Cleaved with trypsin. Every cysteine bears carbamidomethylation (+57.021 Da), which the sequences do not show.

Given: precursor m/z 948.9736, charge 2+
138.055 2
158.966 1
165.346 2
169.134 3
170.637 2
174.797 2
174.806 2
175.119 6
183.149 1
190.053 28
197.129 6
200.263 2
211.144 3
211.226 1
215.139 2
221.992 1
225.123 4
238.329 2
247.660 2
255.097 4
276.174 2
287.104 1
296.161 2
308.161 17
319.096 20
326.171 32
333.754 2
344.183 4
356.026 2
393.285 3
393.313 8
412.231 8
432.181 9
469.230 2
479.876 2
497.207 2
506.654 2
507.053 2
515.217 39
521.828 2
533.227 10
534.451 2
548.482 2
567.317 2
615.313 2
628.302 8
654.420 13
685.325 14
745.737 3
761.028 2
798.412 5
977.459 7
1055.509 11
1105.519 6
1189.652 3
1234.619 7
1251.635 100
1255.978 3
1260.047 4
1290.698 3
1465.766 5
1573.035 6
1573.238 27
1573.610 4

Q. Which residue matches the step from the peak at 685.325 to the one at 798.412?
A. The match is leucine or isoleucine (L/I): gap 113.087, residue mass 113.084.

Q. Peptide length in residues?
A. 16 residues.

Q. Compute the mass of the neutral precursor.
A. Multiplying (m/z − 1.00728) by 2 gives a neutral mass of 1895.933 Da.

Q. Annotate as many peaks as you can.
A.
169.134: internal PV-28
183.149: internal IP-28
190.053: b1
197.129: internal PV
211.144: internal IP
215.139: internal LT
255.097: b2-64
308.161: internal PVE-18
319.096: b2
326.171: internal PVE
344.183: internal ELT
412.231: y3
432.181: b3
469.230: b4-64
515.217: b4-18
533.227: b4
567.317: internal PVEQI
628.302: y5
685.325: y6
798.412: y7
1055.509: y9
1251.635: y11
1465.766: y13

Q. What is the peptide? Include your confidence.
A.
1. (ac)-M(ox)ELTIPVEQIGSEHQK	99%

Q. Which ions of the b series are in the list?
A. b1, b2, b3 and b4.

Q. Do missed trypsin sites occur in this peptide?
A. No site was missed.

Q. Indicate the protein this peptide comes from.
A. Agenet-like domain-containing protein (A0A3Q0KGB7), residues 1 to 16.

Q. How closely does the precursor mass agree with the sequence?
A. Using the theoretical m/z of 948.9722, one obtains an error of +1.5 ppm.